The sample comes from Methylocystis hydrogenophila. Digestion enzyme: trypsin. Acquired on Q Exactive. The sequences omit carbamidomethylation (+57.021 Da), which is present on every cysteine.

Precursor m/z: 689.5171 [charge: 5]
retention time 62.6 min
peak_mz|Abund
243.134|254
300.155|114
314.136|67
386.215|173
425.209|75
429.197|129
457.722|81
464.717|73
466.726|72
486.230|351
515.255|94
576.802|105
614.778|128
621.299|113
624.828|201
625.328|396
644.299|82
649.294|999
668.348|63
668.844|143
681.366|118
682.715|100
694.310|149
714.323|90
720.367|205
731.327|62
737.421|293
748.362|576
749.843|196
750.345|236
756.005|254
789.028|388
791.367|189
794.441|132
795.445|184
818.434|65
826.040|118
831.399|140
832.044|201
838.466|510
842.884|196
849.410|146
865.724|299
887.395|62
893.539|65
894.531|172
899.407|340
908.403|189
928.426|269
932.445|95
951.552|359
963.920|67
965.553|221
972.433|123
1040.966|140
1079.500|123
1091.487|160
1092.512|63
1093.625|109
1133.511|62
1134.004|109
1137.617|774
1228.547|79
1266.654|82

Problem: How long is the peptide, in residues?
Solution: Number of residues: 28.

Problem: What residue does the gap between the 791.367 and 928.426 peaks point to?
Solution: The spacing of 137.059 matches histidine (H), whose residue mass is 137.059.

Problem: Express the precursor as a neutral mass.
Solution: Evaluating 5 × (m/z − 1.00728) gives 3442.549 Da.

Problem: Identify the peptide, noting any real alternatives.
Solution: DRDVYVTTEVGQHQMWAAQHYHFEEPNR (high)

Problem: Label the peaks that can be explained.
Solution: 386.215 [y3]; 515.255 [y4]; 644.299 [y5]; 791.367 [y6]; 928.426 [y7]; 464.717 [y7++]; 1091.487 [y8]; 1228.547 [y9]; 614.778 [y9++]; 714.323 [y11++]; 749.843 [y12++]; 842.884 [y13++]; 908.403 [y14++]; 972.433 [y15++]; 1040.966 [y16++]; 694.310 [y16+++]; 1133.511 [y18++]; 756.005 [y18+++]; 789.028 [y19+++]; 832.044 [y20+++]; 865.724 [y21+++]; 899.407 [y22+++]; 486.230 [b4]; 649.294 [b5]; 748.362 [b6]; 849.410 [b7]; 425.209 [b7++]; 1079.500 [b9]; 314.136 [y5-NH3++]; 963.920 [y15-NH3++]; 831.399 [b7-H2O]; 466.726 [b8-H2O++]; 621.299 [a5]; 720.367 [a6]; 750.345 [y12++ 13C]; 1134.004 [y18++ 13C]

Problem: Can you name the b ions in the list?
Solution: b4, b5, b6, b7 and b9.

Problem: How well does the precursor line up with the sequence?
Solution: We calculate m/z 689.5180, so the error is -1.3 ppm.